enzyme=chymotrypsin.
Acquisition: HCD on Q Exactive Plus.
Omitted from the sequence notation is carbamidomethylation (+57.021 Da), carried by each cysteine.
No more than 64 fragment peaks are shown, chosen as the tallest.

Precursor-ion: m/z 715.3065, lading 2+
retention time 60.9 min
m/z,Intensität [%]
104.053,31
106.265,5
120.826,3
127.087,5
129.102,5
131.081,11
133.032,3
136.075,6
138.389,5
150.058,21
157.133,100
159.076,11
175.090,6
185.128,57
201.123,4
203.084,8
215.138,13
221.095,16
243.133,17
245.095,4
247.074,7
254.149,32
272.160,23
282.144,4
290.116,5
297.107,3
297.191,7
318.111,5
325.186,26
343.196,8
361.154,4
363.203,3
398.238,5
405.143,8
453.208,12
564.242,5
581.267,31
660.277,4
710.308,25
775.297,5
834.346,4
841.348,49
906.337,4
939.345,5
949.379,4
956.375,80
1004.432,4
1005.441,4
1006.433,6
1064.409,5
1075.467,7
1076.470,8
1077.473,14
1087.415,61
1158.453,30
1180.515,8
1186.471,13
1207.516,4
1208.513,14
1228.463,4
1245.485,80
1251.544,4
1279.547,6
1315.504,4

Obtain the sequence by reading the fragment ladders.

Given a precursor m/z of 715.3065 and a charge of 2+, the neutral mass equals 1428.598 Da.

y fragments, read from the C-terminus, starting with one water and one proton (19.018):
y2 297.107: +278.089 = a gap that could be D + Y, or F + M, or M + M(+15.99)
y3 453.208: +156.101 = R
y4 581.267: +128.059 = Q
y5 710.308: +129.041 = E
y6 841.348: +131.040 = M
y7 956.375: +115.027 = D
y8 1087.415: +131.040 = M
y9 1158.453: +71.038 = A
y10 1245.485: +87.032 = S
The last y ion falls 184.12 short of MH+, which corresponds to a gap that could be A + L/I

b series, N-terminal residue first, counted from a proton (1.007):
b2 185.128: +184.121 = a gap that could be A + L/I
b3 272.160: +87.032 = S
b4 343.196: +71.036 = A

Putting the steps together: {184.121}SAMDMEQR{278.089}. This is not a full sequence.

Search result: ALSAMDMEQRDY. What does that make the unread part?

AL weighs 184.121, for the gap of 184.121.
DY weighs 278.090, for the gap of 278.089.
The whole peptide comes to 1428.601 Da, against 1428.598 measured.

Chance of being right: 0.99
Annotated peaks: y2 = 297.107 | y3 = 453.208 | y4 = 581.267 | y5 = 710.308 | y6 = 841.348 | y7 = 956.375 | y8 = 1087.415 | y9 = 1158.453 | y10 = 1245.485 | b2 = 185.128 | b3 = 272.160 | b4 = 343.196 | y4-17 = 564.242 | y7-17 = 939.345 | y10-17 = 1228.463 | b3-18 = 254.149 | b4-18 = 325.186 | a2 = 157.133 | int(SA-28) = 131.081 | int(SA) = 159.076 | int(AM-28) = 175.090 | int(LS) = 201.123 | int(AM) = 203.084 | int(MD) = 247.074 | int(SAM) = 290.116 | int(AMD) = 318.111 | int(SAMD) = 405.143 | imm. M = 104.053 | imm. Y = 136.075